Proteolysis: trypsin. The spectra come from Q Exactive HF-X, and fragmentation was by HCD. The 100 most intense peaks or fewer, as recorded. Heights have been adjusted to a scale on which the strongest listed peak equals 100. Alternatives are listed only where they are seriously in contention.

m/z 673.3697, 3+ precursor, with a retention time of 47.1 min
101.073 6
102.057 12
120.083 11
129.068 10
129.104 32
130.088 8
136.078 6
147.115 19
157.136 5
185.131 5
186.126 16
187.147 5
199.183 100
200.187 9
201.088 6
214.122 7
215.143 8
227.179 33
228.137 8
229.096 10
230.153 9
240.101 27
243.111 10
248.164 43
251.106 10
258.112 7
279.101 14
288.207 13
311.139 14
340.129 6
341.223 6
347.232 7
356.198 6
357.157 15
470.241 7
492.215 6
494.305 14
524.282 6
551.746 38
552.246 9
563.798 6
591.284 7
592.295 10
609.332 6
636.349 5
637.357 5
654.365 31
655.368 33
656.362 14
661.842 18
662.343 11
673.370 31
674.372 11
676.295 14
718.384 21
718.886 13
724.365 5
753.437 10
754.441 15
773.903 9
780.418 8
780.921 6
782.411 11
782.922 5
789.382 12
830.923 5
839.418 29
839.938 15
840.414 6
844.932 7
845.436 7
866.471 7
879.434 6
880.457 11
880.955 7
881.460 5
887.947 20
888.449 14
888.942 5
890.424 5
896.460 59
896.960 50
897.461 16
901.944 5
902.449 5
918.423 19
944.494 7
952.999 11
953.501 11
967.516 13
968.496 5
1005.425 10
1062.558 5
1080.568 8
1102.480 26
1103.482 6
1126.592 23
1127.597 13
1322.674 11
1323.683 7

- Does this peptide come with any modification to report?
  No modification to report.

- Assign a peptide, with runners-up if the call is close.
  LLNNQINQLKDDDFVTK (0.90)

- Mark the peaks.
  101.073 [imm Q], 120.083 [imm F], 129.104 [y1-H2O], 130.088 [y1-NH3], 147.115 [y1], 199.183 [a2], 200.187 [a2 M+1], 227.179 [b2], 228.137 [int LN], 229.096 [int NN], 230.153 [y2-H2O], 243.111 [int NQ], 248.164 [y2], 341.223 [b3], 347.232 [y3], 356.198 [int NQI], 357.157 [int NNQ], 470.241 [int LNNQ], 494.305 [y4], 609.332 [y5], 661.842 [y11²⁺], 662.343 [y11²⁺ M+1], 718.384 [y12²⁺], 718.886 [y12²⁺ M+1], 724.365 [y6], 773.903 [y13-NH3²⁺], 782.411 [y13²⁺], 830.923 [y14-NH3²⁺], 887.947 [y15-NH3²⁺], 888.449 [y15-NH3²⁺ M+1], 896.460 [y15²⁺], 896.960 [y15²⁺ M+1], 897.461 [y15²⁺ M+2], 944.494 [y16-NH3²⁺], 952.999 [y16²⁺], 953.501 [y16²⁺ M+1], 1062.558 [y9-H2O], 1080.568 [y9], 1322.674 [y11], 1323.683 [y11 M+1]
Likely co-fragmented peptide: DYVNVVPPGDIR, charge 2, m/z 672.36; its peaks: 279.101 [b2], 288.207 [y2], 492.215 [b4], 591.284 [b5], 654.365 [y6], 753.437 [y7]